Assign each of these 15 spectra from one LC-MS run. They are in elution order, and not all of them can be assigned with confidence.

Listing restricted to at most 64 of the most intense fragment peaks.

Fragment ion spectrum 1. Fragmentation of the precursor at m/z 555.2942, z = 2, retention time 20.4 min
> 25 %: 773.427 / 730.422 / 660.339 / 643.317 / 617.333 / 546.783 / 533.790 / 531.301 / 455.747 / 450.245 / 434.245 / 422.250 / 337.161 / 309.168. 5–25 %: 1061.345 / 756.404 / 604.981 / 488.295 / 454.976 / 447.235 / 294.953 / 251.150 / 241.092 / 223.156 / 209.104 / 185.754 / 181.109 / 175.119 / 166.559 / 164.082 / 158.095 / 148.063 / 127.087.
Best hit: unknown

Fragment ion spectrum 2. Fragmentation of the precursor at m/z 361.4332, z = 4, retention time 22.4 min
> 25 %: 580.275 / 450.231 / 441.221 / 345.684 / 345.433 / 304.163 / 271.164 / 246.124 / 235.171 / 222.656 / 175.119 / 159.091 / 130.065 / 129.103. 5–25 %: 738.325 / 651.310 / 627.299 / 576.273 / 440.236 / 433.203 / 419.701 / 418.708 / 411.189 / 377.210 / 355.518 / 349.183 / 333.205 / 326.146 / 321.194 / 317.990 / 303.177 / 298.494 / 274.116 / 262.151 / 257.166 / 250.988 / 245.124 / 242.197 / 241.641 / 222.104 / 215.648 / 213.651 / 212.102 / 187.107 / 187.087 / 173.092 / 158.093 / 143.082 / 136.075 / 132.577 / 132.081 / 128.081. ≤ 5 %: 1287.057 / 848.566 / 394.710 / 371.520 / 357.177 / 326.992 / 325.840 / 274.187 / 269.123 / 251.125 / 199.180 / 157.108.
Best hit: RIRDM[Oxidation]QWHQ[Deamidated]R, 0.98
Marked peaks:
- 175.119: y1
- 304.163: y2
- 441.221: y3
- 627.299: y4
- 213.651: b3++
- 271.164: b4++
- 157.108: y1-H2O
- 158.093: y1-NH3
- 738.325: y5-NH3
- 242.197: a2
- 345.433: prec-CH4SO++++
- 357.177: prec-NH3++++
- 159.091: imm W
- 345.684: prec-CH4SO++++ iso1

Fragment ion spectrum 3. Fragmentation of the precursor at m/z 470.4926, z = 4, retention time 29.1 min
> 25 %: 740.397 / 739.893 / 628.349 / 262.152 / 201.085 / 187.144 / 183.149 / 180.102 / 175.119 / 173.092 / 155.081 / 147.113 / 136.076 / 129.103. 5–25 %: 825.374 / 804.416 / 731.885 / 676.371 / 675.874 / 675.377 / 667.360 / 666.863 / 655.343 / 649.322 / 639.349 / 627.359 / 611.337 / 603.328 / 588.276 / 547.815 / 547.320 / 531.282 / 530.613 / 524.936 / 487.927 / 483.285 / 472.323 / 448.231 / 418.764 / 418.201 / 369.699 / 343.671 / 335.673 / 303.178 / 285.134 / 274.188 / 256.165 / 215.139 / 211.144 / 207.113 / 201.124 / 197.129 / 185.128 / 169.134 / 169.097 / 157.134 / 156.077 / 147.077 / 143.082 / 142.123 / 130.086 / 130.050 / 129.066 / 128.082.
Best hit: AEAEQ[Deamidated]QQQERAHLLAR, 0.50; else AEAEQQ[Deamidated]QQERAHLLAR, 0.40
Marked peaks (first sequence):
- 175.119: y1
- 472.323: y4
- 418.764: y7++
- 483.285: y8++
- 611.337: y10++
- 675.377: y11++
- 739.893: y12++
- 804.416: y13++
- 201.085: b2
- 666.863: y11-NH3++
- 173.092: a2
- 667.360: y11-NH3++ iso1
- 740.397: y12++ iso1

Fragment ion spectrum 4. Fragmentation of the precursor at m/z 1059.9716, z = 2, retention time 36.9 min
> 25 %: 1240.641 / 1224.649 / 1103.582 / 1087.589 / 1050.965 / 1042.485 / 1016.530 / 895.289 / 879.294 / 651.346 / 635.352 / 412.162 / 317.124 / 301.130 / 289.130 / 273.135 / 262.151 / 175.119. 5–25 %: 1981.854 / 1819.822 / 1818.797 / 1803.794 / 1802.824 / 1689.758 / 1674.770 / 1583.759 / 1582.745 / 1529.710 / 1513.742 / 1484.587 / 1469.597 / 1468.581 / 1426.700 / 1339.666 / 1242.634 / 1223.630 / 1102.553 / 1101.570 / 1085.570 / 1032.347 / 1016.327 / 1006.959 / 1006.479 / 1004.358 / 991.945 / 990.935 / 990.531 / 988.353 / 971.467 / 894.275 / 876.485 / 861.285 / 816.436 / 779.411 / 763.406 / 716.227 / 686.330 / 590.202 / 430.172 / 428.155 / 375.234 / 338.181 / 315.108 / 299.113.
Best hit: unassigned

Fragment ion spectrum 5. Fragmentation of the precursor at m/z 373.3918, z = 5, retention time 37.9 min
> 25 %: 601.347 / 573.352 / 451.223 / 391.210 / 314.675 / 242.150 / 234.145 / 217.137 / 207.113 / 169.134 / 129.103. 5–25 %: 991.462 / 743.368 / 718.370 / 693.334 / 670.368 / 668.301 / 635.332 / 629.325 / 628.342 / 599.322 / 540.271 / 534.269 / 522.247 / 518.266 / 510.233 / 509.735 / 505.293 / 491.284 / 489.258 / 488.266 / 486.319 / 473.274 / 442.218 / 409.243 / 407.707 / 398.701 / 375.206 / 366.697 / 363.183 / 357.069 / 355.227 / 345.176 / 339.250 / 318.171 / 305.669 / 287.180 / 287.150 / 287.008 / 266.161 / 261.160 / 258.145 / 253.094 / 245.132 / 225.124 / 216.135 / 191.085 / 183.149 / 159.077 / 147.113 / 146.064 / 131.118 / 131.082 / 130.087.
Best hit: LMSFRPIKM[Dioxidation]DAQEHK, 0.40
Marked peaks:
- 147.113: y1
- 207.113: y3++
- 509.735: y8++
- 540.271: y13+++
- 245.132: b2
- 635.332: b5
- 318.171: b5++
- 366.697: b6++
- 129.103: y1-H2O
- 130.087: y1-NH3
- 266.161: y2-H2O
- 217.137: a2
- 510.233: y8++ iso1

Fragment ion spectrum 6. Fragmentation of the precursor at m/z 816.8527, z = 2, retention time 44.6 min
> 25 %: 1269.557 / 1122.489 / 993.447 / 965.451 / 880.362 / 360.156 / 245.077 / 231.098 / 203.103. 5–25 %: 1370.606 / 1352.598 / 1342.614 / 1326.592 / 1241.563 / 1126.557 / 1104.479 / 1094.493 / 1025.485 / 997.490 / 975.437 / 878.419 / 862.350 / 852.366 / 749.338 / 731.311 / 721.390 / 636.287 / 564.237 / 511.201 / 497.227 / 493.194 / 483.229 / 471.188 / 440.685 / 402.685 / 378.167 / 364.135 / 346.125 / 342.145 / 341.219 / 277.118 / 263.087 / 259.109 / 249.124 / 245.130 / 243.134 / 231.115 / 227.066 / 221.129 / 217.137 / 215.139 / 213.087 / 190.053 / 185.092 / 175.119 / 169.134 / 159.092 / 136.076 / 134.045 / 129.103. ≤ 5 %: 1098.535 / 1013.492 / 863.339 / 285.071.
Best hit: EDYRGQMIEFTED, 0.99
Marked peaks:
- 134.045: y1
- 263.087: y2
- 364.135: y3
- 511.201: y4
- 245.077: b2
- 564.237: b4
- 880.362: b7
- 440.685: b7++
- 993.447: b8
- 497.227: b8++
- 1122.489: b9
- 1269.557: b10
- 1370.606: b11
- 346.125: y3-H2O
- 493.194: y4-H2O
- 227.066: b2-H2O
- 731.311: b6-H2O
- 862.350: b7-H2O
- 863.339: b7-NH3
- 975.437: b8-H2O
- 1104.479: b9-H2O
- 1352.598: b11-H2O
- 852.366: a7
- 965.451: a8
- 1094.493: a9
- 1241.563: a10
- 1342.614: a11
- 203.103: int(TE-CO)
- 213.087: int(TE-H2O)
- 215.139: int(IE-CO)
- 217.137: int(MI-CO)
- 221.129: int(FT-CO)
- 231.098: int(TE)
- 231.115: int(FT-H2O)
- 243.134: int(IE)
- 245.130: int(MI)
- 249.124: int(FT)
- 259.109: int(EF-H2O)
- 277.118: int(EF)
- 360.156: int(EFT-H2O)
- 378.167: int(EFT)
- 136.076: imm Y

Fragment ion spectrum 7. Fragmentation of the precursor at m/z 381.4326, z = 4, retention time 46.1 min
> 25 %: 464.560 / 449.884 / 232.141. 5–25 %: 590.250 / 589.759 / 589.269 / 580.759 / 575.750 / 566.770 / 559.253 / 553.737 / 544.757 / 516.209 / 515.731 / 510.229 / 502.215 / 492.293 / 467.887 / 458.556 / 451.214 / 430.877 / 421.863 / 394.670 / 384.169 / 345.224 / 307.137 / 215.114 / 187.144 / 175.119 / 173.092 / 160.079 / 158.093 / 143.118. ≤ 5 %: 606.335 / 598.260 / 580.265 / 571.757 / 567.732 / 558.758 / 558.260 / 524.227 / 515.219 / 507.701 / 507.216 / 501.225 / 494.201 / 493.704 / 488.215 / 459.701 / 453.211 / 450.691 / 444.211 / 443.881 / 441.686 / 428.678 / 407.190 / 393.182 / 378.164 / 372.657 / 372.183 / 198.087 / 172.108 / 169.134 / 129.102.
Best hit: MTIFEKENFIGR plus a calcium ion in place of two protons (+37.947 Da), site not determined, 0.90
Marked peaks:
- 175.119: y1
- 232.141: y2
- 345.224: y3
- 492.293: y4
- 606.335: y5
- 515.731: y8++
- 589.269: y9++
- 393.182: y9+++
- 430.877: y10+++
- 464.560: y11+++
- 394.670: b6++
- 516.209: b8++
- 158.093: y1-NH3
- 215.114: y2-NH3
- 580.265: y9-H2O++
- 580.759: y9-NH3++
- 507.701: b8-NH3++

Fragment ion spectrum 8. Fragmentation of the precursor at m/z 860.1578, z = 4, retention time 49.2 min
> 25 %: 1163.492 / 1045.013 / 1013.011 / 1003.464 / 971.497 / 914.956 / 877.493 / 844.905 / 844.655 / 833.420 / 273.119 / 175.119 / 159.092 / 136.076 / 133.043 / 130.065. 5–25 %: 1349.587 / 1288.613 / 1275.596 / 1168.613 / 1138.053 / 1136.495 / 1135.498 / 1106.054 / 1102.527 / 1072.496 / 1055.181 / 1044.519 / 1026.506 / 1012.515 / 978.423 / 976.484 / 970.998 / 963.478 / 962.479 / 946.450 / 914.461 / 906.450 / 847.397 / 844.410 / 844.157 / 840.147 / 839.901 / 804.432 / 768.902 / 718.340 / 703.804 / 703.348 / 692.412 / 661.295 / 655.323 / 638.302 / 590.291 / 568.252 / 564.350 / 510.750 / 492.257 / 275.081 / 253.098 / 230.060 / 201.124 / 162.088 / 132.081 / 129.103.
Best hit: C[Carbamidomethyl]NSIRVESGC[Carbamidomethyl]WM[Oxidation]LYERPN[Deamidated]YQGQQYLLR, 0.95
Marked peaks:
- 175.119: y1
- 564.350: y4
- 692.412: y5
- 877.493: y7
- 1168.613: y9
- 768.902: y12++
- 833.420: y13++
- 914.956: y14++
- 971.497: y15++
- 1045.013: y16++
- 1138.053: y17++
- 1055.181: y25+++
- 275.081: b2
- 946.450: b8
- 1003.464: b9
- 1163.492: b10
- 1349.587: b11
- 1135.498: b18++
- 906.450: y14-NH3++
- 962.479: y15-H2O++
- 1013.011: y16-CH4SO++
- 1106.054: y17-CH4SO++
- 133.043: a1
- 844.157: prec-CH4SO++++
- 201.124: int(SI)
- 136.076: imm Y
- 159.092: imm W
- 844.410: prec-CH4SO++++ iso1
- 844.655: prec-CH4SO++++ iso2
- 844.905: prec-CH4SO++++ iso3

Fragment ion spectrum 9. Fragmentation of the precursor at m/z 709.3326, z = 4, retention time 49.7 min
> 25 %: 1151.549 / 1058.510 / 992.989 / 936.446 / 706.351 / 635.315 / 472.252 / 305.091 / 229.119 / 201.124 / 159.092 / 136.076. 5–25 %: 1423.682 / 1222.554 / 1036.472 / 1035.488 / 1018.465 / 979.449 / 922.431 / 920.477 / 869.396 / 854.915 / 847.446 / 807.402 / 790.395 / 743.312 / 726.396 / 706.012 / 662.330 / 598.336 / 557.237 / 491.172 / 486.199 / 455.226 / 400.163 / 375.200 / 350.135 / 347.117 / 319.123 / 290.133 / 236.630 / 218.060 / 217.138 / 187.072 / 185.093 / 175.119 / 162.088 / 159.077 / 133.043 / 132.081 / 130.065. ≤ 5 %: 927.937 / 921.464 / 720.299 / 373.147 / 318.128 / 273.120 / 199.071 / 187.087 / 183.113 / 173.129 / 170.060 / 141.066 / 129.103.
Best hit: VESGC[Carbamidomethyl]WMIYERPNYQ[Deamidated]GHQYFLR, 0.50; else VESGC[Carbamidomethyl]WMIYERPN[Deamidated]YQGHQYFLR, 0.45
Marked peaks (first sequence):
- 175.119: y1
- 598.336: y4
- 726.396: y5
- 920.477: y7
- 1423.682: y11
- 790.395: y12++
- 854.915: y13++
- 936.446: y14++
- 992.989: y15++
- 662.330: y15+++
- 1058.510: y16++
- 706.012: y16+++
- 1151.549: y17++
- 869.396: y20+++
- 229.119: b2
- 927.937: y14-NH3++
- 1222.554: y18-H2O++
- 201.124: a2
- 159.077: int(Q[Deamidated]G-CO)
- 187.072: int(Q[Deamidated]G)
- 218.060: int(GC[Carbamidomethyl])
- 290.133: int(WM-CO)
- 305.091: int(SGC[Carbamidomethyl])
- 318.128: int(WM)
- 319.123: int(C[Carbamidomethyl]W-CO)
- 347.117: int(C[Carbamidomethyl]W)
- 350.135: int(YQ[Deamidated]G)
- 491.172: int(SGC[Carbamidomethyl]W)
- 133.043: imm C(cam)
- 136.076: imm Y
- 159.092: imm W

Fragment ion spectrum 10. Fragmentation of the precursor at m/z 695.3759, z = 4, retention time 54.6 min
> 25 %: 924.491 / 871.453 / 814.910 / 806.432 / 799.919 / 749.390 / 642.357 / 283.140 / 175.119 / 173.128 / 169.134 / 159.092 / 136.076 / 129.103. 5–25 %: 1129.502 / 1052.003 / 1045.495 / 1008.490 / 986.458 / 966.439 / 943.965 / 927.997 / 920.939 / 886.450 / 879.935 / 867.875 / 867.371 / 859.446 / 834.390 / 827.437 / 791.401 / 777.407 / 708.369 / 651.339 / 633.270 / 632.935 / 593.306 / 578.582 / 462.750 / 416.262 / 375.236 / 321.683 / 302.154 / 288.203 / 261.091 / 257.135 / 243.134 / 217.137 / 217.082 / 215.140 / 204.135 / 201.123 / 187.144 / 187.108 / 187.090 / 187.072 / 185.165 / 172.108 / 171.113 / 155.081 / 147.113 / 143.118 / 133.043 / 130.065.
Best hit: KVQQ[Deamidated]ELSRPGMLEMLLPGQPEAVAR, 0.45; else KVQ[Deamidated]QELSRPGMLEMLLPGQPEAVAR, 0.40
Marked peaks (first sequence):
- 175.119: y1
- 416.262: y4
- 642.357: y6
- 321.683: y6++
- 827.437: y8
- 924.491: y9
- 462.750: y9++
- 749.390: b13++
- 814.910: b14++
- 871.453: b15++
- 927.997: b16++
- 283.140: int(PGQ)
- 302.154: int(GML)

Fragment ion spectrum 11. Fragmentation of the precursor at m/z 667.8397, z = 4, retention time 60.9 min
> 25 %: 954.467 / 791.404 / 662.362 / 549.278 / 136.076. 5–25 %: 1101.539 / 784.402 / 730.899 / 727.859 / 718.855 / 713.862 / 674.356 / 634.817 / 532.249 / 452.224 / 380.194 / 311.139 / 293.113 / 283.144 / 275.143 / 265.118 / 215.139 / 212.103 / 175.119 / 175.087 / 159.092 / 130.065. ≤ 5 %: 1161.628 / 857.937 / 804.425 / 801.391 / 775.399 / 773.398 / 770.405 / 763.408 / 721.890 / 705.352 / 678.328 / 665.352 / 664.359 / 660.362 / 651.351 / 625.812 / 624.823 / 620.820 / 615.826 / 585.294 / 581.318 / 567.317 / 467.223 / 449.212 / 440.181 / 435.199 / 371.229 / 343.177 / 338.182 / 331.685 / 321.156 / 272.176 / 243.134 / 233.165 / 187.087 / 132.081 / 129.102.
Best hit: no confident match

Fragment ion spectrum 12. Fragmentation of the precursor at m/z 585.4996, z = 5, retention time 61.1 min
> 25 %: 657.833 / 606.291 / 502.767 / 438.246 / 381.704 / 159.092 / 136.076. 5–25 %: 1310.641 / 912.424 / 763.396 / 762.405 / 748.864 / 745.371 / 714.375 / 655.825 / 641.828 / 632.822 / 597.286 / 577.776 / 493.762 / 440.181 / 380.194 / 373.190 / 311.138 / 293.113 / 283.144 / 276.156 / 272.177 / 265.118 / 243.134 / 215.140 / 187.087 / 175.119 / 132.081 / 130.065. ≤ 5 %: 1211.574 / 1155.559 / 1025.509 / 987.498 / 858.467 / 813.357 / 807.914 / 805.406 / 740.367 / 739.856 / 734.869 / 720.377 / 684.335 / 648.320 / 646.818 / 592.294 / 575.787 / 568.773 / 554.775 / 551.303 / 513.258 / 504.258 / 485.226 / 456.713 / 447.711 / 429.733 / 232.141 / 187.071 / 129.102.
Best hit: EIHSC[Carbamidomethyl]K[Carboxymethyl]VLEGVWIFYELPNYRGR, 0.70
Marked peaks:
- 175.119: y1
- 232.141: y2
- 551.303: y4
- 276.156: y4++
- 762.405: y6
- 381.704: y6++
- 438.246: y7++
- 502.767: y8++
- 657.833: y10++
- 714.375: y11++
- 243.134: b2
- 380.194: b3
- 813.357: b6
- 912.424: b7
- 456.713: b7++
- 1025.509: b8
- 513.258: b8++
- 577.776: b9++
- 1211.574: b10
- 606.291: b10++
- 1310.641: b11
- 655.825: b11++
- 748.864: b12++
- 805.406: b13++
- 648.320: y5-NH3
- 745.371: y6-NH3
- 373.190: y6-NH3++
- 429.733: y7-NH3++
- 987.498: y8-NH3
- 493.762: y8-H2O++
- 575.787: y9-NH3++
- 447.711: b7-H2O++
- 504.258: b8-H2O++
- 568.773: b9-H2O++
- 597.286: b10-H2O++
- 646.818: b11-H2O++
- 739.856: b12-H2O++
- 215.140: a2
- 187.071: int(EG)
- 265.118: int(YE-CO)
- 283.144: int(FY-CO)
- 293.113: int(YE)
- 311.138: int(FY)
- 440.181: int(FYE)
- 136.076: imm Y
- 159.092: imm W

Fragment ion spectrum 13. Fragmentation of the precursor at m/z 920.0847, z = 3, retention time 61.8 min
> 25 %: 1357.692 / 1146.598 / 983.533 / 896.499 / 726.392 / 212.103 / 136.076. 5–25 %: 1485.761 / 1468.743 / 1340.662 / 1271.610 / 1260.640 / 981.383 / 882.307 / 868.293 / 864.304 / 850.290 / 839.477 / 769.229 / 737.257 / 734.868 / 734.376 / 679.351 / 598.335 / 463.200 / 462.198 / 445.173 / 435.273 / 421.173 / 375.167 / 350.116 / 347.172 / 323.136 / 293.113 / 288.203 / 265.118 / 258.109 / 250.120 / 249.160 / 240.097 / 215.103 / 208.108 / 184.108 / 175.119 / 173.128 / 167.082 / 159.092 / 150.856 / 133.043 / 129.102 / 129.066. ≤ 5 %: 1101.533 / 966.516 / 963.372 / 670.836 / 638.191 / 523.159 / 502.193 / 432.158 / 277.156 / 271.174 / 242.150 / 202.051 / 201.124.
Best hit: VDSGC[Carbamidomethyl]W[Dioxidation]MLYEQPNYSGLQYFLR, 0.85
Marked peaks:
- 175.119: y1
- 288.203: y2
- 435.273: y3
- 598.335: y4
- 726.392: y5
- 839.477: y6
- 896.499: y7
- 983.533: y8
- 1146.598: y9
- 1260.640: y10
- 1357.692: y11
- 679.351: y11++
- 1485.761: y12
- 215.103: b2
- 737.257: b6
- 868.293: b7
- 981.383: b8
- 271.174: y2-NH3
- 1340.662: y11-NH3
- 670.836: y11-NH3++
- 734.376: y12-H2O++
- 734.868: y12-NH3++
- 850.290: b7-H2O
- 963.372: b8-H2O
- 184.108: int(PN-CO)
- 212.103: int(PN)
- 240.097: int(EQ-H2O)
- 242.150: int(LQ)
- 249.160: int(LY-CO)
- 258.109: int(EQ)
- 265.118: int(YE-CO)
- 277.156: int(LY)
- 293.113: int(YE)
- 350.116: int(W[Dioxidation]M)
- 375.167: int(PNY)
- 421.173: int(YEQ)
- 462.198: int(PNYS)
- 463.200: int(W[Dioxidation]ML)
- 523.159: int(SGC[Carbamidomethyl]W[Dioxidation])
- 133.043: imm C(cam)
- 136.076: imm Y
- 159.092: imm W

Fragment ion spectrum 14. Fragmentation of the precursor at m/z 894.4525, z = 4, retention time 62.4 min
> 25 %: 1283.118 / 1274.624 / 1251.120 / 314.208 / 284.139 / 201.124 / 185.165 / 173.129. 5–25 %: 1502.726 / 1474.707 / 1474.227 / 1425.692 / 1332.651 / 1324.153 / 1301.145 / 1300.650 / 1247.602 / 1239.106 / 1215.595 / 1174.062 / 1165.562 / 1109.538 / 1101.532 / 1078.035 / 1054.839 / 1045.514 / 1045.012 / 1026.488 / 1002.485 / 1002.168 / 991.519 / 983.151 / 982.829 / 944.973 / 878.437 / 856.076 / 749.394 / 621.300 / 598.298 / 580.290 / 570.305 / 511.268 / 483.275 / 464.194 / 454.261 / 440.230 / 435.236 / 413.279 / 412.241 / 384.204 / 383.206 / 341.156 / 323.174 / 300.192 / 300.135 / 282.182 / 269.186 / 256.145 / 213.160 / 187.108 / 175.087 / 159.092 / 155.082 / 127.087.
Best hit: SIIVSAGPWVAFEQSN[Deamidated]FRGEM[Oxidation]FILEKGEYPR, 0.40; else SIIVSAGPWVAFEQ[Deamidated]SNFRGEM[Oxidation]FILEKGEYPR, 0.35
Marked peaks (first sequence):
- 435.236: y3
- 621.300: y5
- 749.394: y6
- 878.437: y7
- 991.519: y8
- 1045.514: y17++
- 1109.538: y18++
- 1174.062: y19++
- 1247.602: y20++
- 1283.118: y21++
- 1332.651: y22++
- 1425.692: y23++
- 1474.227: y24++
- 983.151: y24+++
- 1502.726: y25++
- 1002.168: y25+++
- 1054.839: y27+++
- 201.124: b2
- 314.208: b3
- 413.279: b4
- 1165.562: y19-NH3++
- 1215.595: y20-CH4SO++
- 1239.106: y20-NH3++
- 1251.120: y21-CH4SO++
- 1274.624: y21-NH3++
- 1300.650: y22-CH4SO++
- 1324.153: y22-NH3++
- 173.129: a2
- 127.087: int(GP-CO)
- 155.082: int(GP)
- 185.165: int(IV-CO)
- 187.108: int(VS)
- 213.160: int(IV)
- 256.145: int(PW-CO)
- 282.182: int(IVS-H2O)
- 284.139: int(PW)
- 300.192: int(IVS)
- 440.230: int(GPWV)
- 159.092: imm W
- 1301.145: y22-CH4SO++ iso1

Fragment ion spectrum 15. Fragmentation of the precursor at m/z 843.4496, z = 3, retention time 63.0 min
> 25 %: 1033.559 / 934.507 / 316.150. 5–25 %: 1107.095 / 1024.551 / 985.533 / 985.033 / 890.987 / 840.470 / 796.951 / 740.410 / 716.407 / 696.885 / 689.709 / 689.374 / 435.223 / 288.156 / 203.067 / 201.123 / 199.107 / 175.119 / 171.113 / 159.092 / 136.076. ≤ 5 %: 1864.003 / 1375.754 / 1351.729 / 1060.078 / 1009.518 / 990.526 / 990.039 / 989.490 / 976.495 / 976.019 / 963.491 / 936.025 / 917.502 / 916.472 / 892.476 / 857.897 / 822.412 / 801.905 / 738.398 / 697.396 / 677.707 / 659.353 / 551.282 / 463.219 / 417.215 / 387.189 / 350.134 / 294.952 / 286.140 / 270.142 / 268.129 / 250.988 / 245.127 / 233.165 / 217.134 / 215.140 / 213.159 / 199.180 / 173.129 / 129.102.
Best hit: SDLFPTSTSLSPFYLRPPSFLR, 0.99
Marked peaks:
- 175.119: y1
- 716.407: y6
- 740.410: y12++
- 796.951: y13++
- 840.470: y14++
- 890.987: y15++
- 934.507: y16++
- 985.033: y17++
- 1033.559: y18++
- 1107.095: y19++
- 738.398: y19+++
- 203.067: b2
- 316.150: b3
- 463.219: b4
- 1375.754: y11-NH3
- 976.019: y17-H2O++
- 1024.551: y18-H2O++
- 288.156: a3
- 435.223: a4
- 171.113: int(PT-CO)
- 173.129: int(SL-CO)
- 199.107: int(PT)
- 201.123: int(SL)
- 217.134: int(FP-CO)
- 245.127: int(FP)
- 268.129: int(PTS-H2O)
- 286.140: int(PTS)
- 387.189: int(PTST)
- 136.076: imm Y
- 985.533: y17++ iso1

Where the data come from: Sample origin: Homo sapiens. Recorded for this sample: material: lens fiber cells; extract: urea-soluble fraction; lens region: inner nucleus. For digestion, trypsin was used. Recorded with HCD fragmentation (instrument: Q Exactive).